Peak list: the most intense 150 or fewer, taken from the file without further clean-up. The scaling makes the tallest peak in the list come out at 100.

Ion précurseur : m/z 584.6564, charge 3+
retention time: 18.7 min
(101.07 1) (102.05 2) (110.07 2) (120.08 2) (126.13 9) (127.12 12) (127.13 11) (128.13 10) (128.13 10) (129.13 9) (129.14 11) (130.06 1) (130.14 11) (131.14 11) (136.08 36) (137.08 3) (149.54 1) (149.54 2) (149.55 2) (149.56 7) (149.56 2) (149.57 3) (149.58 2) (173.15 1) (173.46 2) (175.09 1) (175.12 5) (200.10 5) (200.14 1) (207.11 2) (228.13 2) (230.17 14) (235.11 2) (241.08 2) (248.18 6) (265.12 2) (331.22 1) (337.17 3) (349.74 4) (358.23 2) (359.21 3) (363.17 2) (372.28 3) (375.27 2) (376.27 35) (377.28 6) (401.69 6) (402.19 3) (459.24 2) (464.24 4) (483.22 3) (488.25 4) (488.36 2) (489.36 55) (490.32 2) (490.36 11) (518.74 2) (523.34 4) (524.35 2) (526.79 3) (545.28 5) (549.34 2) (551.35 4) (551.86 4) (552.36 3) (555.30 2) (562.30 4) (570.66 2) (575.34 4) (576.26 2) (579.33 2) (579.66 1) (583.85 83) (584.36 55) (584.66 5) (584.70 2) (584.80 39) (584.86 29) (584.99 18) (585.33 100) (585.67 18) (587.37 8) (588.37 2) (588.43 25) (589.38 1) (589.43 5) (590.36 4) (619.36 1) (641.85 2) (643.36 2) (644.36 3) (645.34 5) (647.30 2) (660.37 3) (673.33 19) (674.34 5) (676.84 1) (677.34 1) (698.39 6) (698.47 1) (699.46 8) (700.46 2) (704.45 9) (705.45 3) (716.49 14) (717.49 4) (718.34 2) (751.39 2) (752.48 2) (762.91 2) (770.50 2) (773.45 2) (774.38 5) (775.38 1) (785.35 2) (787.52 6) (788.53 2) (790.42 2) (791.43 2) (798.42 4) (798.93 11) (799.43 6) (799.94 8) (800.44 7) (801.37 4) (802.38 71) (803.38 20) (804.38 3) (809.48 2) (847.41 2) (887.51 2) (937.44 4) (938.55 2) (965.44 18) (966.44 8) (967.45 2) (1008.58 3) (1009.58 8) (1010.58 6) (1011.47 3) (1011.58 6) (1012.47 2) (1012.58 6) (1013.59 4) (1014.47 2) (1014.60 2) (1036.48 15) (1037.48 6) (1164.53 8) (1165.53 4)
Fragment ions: y1 +K(tmt) at 376.27, y2 +I at 489.36, y3 +V at 588.43, y4 +Q at 716.49, y5 +A at 787.52, b1 +(tmt)-E at 359.21, b2 +E at 488.25, b3 +G at 545.28, b4 +Q at 673.33, b5 +E at 802.38, b6 +Y at 965.44, b7 +A at 1036.48, b8 +Q at 1164.53, y4-H2O at 698.47, y4-NH3 at 699.46, y5-NH3 at 770.50, b5-NH3 at 785.35, a1 at 331.22, a4 at 645.34, a5 at 774.38, a6 at 937.44, p+++ at 584.66, int AQ at 200.10, int QV-CO at 200.14, int YA-CO at 207.11, int QV at 228.13, int YA at 235.11, int YAQ at 363.17, Q immonium at 101.07, E immonium at 102.05, Y immonium at 136.08, intact tag at 230.17, reporter ion at 126.13, reporter ion at 127.12, reporter ion at 127.13, reporter ion at 128.13, reporter ion at 128.13, reporter ion at 129.13, reporter ion at 129.14, reporter ion at 130.14, reporter ion at 131.14, Y immonium isotope at 137.08, y1 isotope at 377.28, y2 isotope at 490.36, y3 isotope at 589.43, b4 isotope at 674.34, y4-NH3 isotope at 700.46, y4 isotope at 717.49, a5 isotope at 775.38, y5 isotope at 788.53, b5 isotope at 803.38, b5 2nd isotope at 804.38, b6 isotope at 966.44, b6 2nd isotope at 967.45, b7 isotope at 1037.48, b8 isotope at 1165.53
Top candidate: (tmt)-EEGQEYAQVIK(tmt)
Conf.: firm
Modifications: a TMT 6/10/11-plex tag on the N-terminus and a TMT 6/10/11-plex tag on K11 | Molecular formula: C72[13C]8H128N16[15N]2O25 | Precursor mass error: -1.9 ppm | Intensity explained: 47% | Bond coverage: 10 of 10 | Organism: Chaetomium thermophilum | Measured neutral mass: 1750.947 Da

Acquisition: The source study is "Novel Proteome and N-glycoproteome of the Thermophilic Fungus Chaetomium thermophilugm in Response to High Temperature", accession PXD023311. The sample originates from Thermochaetoides thermophila. Sample details: strain: CGMCC 3.17990; material: mycelium; medium: CCM medium; time: 3 days growth; temperature: 30, 50 and 55 °C mixed in one TMT set; fraction: 5. Digest: trypsin. How were the spectra acquired? On Q Exactive Plus, using HCD.